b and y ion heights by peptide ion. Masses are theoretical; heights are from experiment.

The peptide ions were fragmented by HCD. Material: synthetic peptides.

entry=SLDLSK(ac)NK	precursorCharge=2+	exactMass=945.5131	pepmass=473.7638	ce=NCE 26
              mz    INTENSITY [%]       annotation
==================================================
         201.123             32.0               b2
         261.156              5.0               y2
         316.150             23.0               b3
         429.234              1.0               b4
         430.248              2.0             y7++
         431.261              6.0               y3
         518.293             28.0               y4
         631.377             21.0               y5
         746.404            100.0               y6
         859.488              1.0               y7
//

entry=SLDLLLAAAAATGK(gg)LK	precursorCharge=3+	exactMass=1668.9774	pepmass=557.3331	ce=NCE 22
              mz    INTENSITY [%]       annotation
==================================================
         147.113              2.0               y1
         201.123             31.0               b2
         260.197              2.0               y2
         316.150             15.0               b3
         330.706              2.0             y5++
         366.224              3.0             y6++
         401.743              2.0             y7++
         429.234              6.0               b4
         437.261              3.0             y8++
         472.780              4.0             y9++
         502.335              2.0               y3
         508.298              5.0            y10++
         542.318              7.0               b5
         559.356             17.0               y4
         564.840             16.0            y11++
         621.382             18.0            y12++
         655.403              3.0               b6
         660.404             18.0               y5
         677.924             13.0            y13++
         726.440             13.0               b7
         731.441             18.0               y6
         735.438            100.0            y14++
         791.980              2.0            y15++
         797.477              4.0               b8
         802.478             12.0               y7
         868.514              4.0               b9
         873.515              7.0               y8
         939.551              2.0              b10
         944.552              5.0               y9
        1015.589              5.0              y10
        1128.674              1.0              y11
//

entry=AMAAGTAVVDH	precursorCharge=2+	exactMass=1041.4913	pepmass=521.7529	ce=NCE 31
              mz    INTENSITY [%]       annotation
==================================================
         156.077             20.0               y1
         203.085            100.0               b2
         271.104             35.0               y2
         274.122             69.0               b3
         345.159              9.0               b4
         370.172             33.0               y3
         402.181              2.0               b5
         420.714              2.0             y9++
         469.241             15.0               y4
         486.234              3.0            y10++
         540.278             19.0               y5
         641.325             14.0               y6
         698.347             59.0               y7
         769.384             44.0               y8
         840.421             70.0               y9
//

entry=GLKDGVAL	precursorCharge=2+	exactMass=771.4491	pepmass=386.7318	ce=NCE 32
              mz    INTENSITY [%]       annotation
==================================================
         132.102            100.0               y1
         171.113              5.0               b2
         203.139             26.0               y2
         299.208              3.0               b3
         414.235             11.0               b4
         471.256             24.0               b5
         570.325             24.0               b6
         602.351             15.0               y6
         641.362             10.0               b7
//

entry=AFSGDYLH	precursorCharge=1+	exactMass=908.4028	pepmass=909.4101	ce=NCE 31
              mz    INTENSITY [%]       annotation
==================================================
         156.077            100.0               y1
         219.113             10.0               b2
         269.161             52.0               y2
         432.224             15.0               y3
         478.193             27.0               b5
         641.257             25.0               b6
         691.305             16.0               y6
//

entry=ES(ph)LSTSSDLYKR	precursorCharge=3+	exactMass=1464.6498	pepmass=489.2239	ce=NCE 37
              mz    INTENSITY [%]       annotation
==================================================
         175.119             53.0               y1
         233.642              2.0             y3++
         290.184             11.0             y4++
         297.048              2.0               b2
         303.214             24.0               y2
         347.698             10.0             y5++
         391.214             25.0             y6++
         434.730             51.0             y7++
         466.277             66.0               y3
         485.254             27.0             y8++
         528.770             23.0             y9++
         579.361             70.0               y4
         694.388             49.0               y5
         781.420             74.0               y6
         868.452            100.0               y7
         969.500             16.0               y8
        1056.532             12.0               y9
//

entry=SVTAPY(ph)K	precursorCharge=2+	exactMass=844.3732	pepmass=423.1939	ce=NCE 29
              mz    INTENSITY [%]       annotation
==================================================
         187.108             23.0               b2
         288.155              4.0               b3
         390.142              4.0               y2
         487.195            100.0               y3
         558.232             16.0               y4
         659.280             47.0               y5
//

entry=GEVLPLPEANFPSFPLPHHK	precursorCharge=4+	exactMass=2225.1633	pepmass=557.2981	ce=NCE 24
              mz    INTENSITY [%]       annotation
==================================================
         147.113              2.0               y1
         187.071             45.0               b2
         259.645              2.0             y4++
         284.172              6.0               y2
         286.140             70.0               b3
         353.863             10.0            y9+++
         364.714             28.0             y6++
         399.224             30.0               b4
         402.885              2.0           y10+++
         421.231              1.0               y3
         438.248             10.0             y7++
         481.764              3.0             y8++
         496.277             28.0               b5
         518.283             23.0               y4
         530.290             88.0             y9++
         539.944             82.0           y14+++
         577.639              3.0           y15+++
         603.825             17.0            y10++
         609.361             25.0               b6
         609.990             34.0           y16+++
         631.367              3.0               y5
         647.684             17.0           y17+++
         660.846             13.0            y11++
         696.365             21.0            y12++
         728.420             49.0               y6
         760.886             12.0            y13++
         809.412            100.0            y14++
         835.456              4.0               b8
         865.954              4.0            y15++
         875.489              5.0               y7
         906.493              3.0               b9
         914.481             17.0            y16++
         962.521              6.0               y8
        1020.536              7.0              b10
        1059.573             14.0               y9
        1167.604              1.0              b11
//

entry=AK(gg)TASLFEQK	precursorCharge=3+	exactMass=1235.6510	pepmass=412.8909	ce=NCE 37
              mz    INTENSITY [%]       annotation
==================================================
         147.113             43.0               y1
         275.171             61.0               y2
         276.145              5.0             y4++
         314.182             37.0               b2
         404.214             31.0               y3
         415.230             37.0               b3
         486.267              4.0               b4
         551.282            100.0               y4
         573.299             20.0               b5
         664.366             12.0               y5
         686.383              5.0               b6
         751.398             15.0               y6
         822.436              3.0               y7
         923.483              2.0               y8
//

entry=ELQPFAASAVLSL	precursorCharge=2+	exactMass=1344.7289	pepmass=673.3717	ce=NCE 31
              mz    INTENSITY [%]       annotation
==================================================
         132.102             30.0               y1
         219.134            100.0               y2
         243.134             10.0               b2
         332.218             16.0               y3
         371.193             18.0               b3
         431.286              2.0               y4
         615.314              3.0               b5
         686.351             10.0               b6
         915.457             24.0               b9
         975.551              6.0              y10
        1014.525             24.0              b10
        1127.609              2.0              b11
//